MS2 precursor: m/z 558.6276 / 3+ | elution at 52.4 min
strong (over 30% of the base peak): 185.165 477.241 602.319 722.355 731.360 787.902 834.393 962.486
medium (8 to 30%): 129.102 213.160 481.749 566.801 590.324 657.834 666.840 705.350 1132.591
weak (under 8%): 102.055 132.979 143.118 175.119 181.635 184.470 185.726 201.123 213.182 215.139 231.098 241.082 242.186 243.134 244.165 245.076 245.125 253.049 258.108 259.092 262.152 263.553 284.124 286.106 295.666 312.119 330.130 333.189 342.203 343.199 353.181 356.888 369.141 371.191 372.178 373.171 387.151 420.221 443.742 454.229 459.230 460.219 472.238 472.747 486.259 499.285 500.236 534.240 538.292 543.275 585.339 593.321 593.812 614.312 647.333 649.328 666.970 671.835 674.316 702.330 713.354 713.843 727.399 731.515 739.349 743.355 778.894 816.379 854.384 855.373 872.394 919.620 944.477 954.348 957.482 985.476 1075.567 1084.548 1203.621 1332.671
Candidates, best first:
1. VLEEAGLKEDIGSASR (prob. 99%)
Modified residues: none | Mass error: -1.3 ppm | Matched intensity: 84% | Precursor neutral mass: 1672.861 Da
Fragment matches: immonium E = 102.06; y1 = 175.12; a2 = 185.17; b2 = 213.16; internal LE-CO = 215.14; internal EE-CO = 231.10; internal EE-H2O = 241.08; internal LK = 242.19; internal LE = 243.13; internal ED = 245.08; y2-NH3 = 245.13; internal EAG = 258.11; internal EE = 259.09; y2 = 262.15; y6^2 = 295.67; internal EEA-H2O = 312.12; internal EEA = 330.13; y3 = 333.19; b3 = 342.20; y7^2 = 353.18; internal EAGL = 371.19; internal LEE = 372.18; internal KED = 373.17; internal EEAG = 387.15; y4 = 420.22; y5-H2O = 459.23; y5-NH3 = 460.22; y9-H2O^2 = 472.75; y5 = 477.24; y9^2 = 481.75; y10^2 = 538.29; y11^2 = 566.80; y6 = 590.32; y12-H2O^2 = 593.32; y12-NH3^2 = 593.81; y12^2 = 602.32; y13-H2O^2 = 657.83; y13^2 = 666.84; y7 = 705.35; y14-H2O^2 = 722.36; y14^2 = 731.36; y15-H2O^2 = 778.89; y15^2 = 787.90; y8-H2O = 816.38; y8 = 834.39; y9-H2O = 944.48; y9 = 962.49; y10 = 1075.57; b10 = 1084.55; y11 = 1132.59; y12 = 1203.62; y13 = 1332.67

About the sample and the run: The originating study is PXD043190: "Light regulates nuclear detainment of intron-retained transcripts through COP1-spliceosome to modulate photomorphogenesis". Species: Arabidopsis thaliana. Proteins were cut into peptides with trypsin. Peptides were fragmented with HCD and the spectra were recorded on Orbitrap Fusion.